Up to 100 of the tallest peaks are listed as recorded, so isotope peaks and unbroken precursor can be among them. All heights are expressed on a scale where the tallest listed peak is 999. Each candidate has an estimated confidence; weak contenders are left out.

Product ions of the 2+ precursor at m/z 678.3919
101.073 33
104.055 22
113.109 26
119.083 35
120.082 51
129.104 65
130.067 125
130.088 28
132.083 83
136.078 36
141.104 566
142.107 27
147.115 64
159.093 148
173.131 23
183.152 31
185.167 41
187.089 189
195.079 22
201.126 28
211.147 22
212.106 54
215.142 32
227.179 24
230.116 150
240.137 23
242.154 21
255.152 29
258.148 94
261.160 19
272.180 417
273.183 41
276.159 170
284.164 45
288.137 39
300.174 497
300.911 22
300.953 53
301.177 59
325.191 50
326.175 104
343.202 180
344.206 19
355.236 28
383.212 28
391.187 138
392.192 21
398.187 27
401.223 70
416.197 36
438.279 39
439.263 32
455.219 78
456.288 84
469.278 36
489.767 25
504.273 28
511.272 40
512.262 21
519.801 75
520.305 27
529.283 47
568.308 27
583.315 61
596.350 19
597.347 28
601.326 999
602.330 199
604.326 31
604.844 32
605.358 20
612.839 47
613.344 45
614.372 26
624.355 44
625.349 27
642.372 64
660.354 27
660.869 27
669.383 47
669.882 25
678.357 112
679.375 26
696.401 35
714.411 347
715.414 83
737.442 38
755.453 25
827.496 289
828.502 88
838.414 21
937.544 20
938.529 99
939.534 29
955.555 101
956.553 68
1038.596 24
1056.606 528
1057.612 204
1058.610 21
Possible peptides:
1) LWTQLLPIDEK 99%
Calculated monoisotopic mass: 1354.7497 Da
Matched intensity: 77%
Observed mass: 1354.769 Da
Residues the ladder does not order: L1-W2
What each peak is: 147.12 = y(1), 276.16 = y(2), 391.19 = y(3), 504.27 = y(4), 601.33 = y(5), 714.41 = y(6), 827.50 = y(7), 955.56 = y(8), 1056.61 = y(9), 300.17 = b(2), 401.22 = b(3), 529.28 = b(4), 642.37 = b(5), 755.45 = b(6), 129.10 = y(1)-H2O, 130.09 = y(1)-NH3, 258.15 = y(2)-H2O, 583.32 = y(5)-H2O, 696.40 = y(6)-H2O, 937.54 = y(8)-H2O, 938.53 = y(8)-NH3, 469.28 = y(8)-H2O^2, 1038.60 = y(9)-H2O, 519.80 = y(9)-H2O^2, 612.84 = y(10)-H2O^2, 383.21 = b(3)-H2O, 511.27 = b(4)-H2O, 624.36 = b(5)-H2O, 737.44 = b(6)-H2O, 272.18 = a(2), 614.37 = a(5), 669.38 = parent-H2O^2, 183.15 = LP-CO internal, 211.15 = LP internal, 212.11 = TQ-H2O internal, 227.18 = LL internal, 230.12 = TQ internal, 242.15 = QL internal, 288.14 = WT internal, 325.19 = TQL-H2O internal, 326.18 = PID internal, 343.20 = TQL internal, 355.24 = QLL internal, 398.19 = WTQ-H2O internal, 416.20 = WTQ internal, 439.26 = LPID internal, 455.22 = PIDE internal, 456.29 = TQLL internal, 101.07 = Imm-Q, 159.09 = Imm-W, 273.18 = a(2) M+1, 301.18 = b(2) M+1, 344.21 = TQL internal M+1, 392.19 = y(3) M+1, 520.31 = y(9)-H2O^2 M+1, 602.33 = y(5) M+1, 613.34 = y(10)-H2O^2 M+1, 669.88 = parent-H2O^2 M+1, 715.41 = y(6) M+1, 828.50 = y(7) M+1, 939.53 = y(8)-NH3 M+1, 956.55 = y(8) M+1, 1057.61 = y(9) M+1, 1058.61 = y(9) M+2

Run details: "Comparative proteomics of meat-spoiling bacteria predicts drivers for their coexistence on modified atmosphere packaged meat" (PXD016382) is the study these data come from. Recorded for this sample: material: bacterial cells; medium: meat simulation medium; time: exponential growth phase. Proteins were subjected to digestion with trypsin. Fragment spectra were generated by HCD and measured on Q Exactive HF-X.